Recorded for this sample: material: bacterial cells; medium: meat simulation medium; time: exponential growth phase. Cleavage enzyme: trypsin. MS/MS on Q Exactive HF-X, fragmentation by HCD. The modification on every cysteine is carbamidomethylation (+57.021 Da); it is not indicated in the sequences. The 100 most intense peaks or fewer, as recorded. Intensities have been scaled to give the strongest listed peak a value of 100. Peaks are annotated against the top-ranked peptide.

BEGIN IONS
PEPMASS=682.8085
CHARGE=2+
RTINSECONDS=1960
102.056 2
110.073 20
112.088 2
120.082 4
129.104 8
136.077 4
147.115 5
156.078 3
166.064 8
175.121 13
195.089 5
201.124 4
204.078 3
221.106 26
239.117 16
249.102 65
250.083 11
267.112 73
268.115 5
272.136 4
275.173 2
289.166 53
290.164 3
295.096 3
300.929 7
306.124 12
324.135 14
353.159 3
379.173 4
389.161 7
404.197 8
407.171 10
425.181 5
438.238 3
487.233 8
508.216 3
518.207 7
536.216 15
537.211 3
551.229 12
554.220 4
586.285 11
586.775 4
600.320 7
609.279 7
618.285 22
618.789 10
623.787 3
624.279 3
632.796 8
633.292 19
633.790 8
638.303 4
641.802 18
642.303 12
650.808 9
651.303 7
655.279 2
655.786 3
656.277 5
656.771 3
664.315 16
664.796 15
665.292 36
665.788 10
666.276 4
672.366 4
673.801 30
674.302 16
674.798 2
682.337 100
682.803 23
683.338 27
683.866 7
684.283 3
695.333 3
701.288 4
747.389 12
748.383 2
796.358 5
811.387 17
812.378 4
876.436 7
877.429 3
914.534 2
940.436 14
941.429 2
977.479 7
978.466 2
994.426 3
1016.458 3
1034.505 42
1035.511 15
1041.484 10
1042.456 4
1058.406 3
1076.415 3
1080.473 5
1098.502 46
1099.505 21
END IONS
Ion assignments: y1 +R at 175.121; y2 +N at 289.166; y3 +D at 404.197; y4 +M(ox) at 551.229; y5 +L at 664.315; y6 +F at 811.387; y7 +E at 940.436; y8 +T at 1041.484; y9 +G at 1098.502; y10(2+) +H at 618.285; b2 +EH at 267.112; b3 +G at 324.135; b4 +T at 425.181; b5 +E at 554.220; b6 +F at 701.288; y2-NH3 at 272.136; y4-CH4SO at 487.233; y5-CH4SO at 600.320; y6-CH4SO at 747.389; y7-CH4SO at 876.436; y8-CH4SO at 977.479; y9-CH4SO at 1034.505; y9-H2O at 1080.473; y10-CH4SO(2+) at 586.285; y10-H2O(2+) at 609.279; b2-H2O at 249.102; b3-H2O at 306.124; b4-H2O at 407.171; b5-H2O at 536.216; b7-H2O at 796.358; a1 at 102.056; a2 at 239.117; parent-CH4SO(2+) at 650.808; parent-H2O(2+) at 673.801; parent(2+) at 682.803; int. HG at 195.089; imm. H at 110.073; imm. R-NH3 at 112.088; imm. F at 120.082; b2 iso1 at 268.115; y10(2+) iso1 at 618.789; parent-H2O(2+) iso1 at 674.302; parent-H2O(2+) iso2 at 674.798; y9-CH4SO iso1 at 1035.511; y9 iso1 at 1099.505
Interpretation: EHGTEFLM(ox)DNR (99%)
Modifications: oxidation on M8
Theoretical neutral mass: 1363.5827 Da
Mass error: +14.5 ppm
Explained intensity: 61%
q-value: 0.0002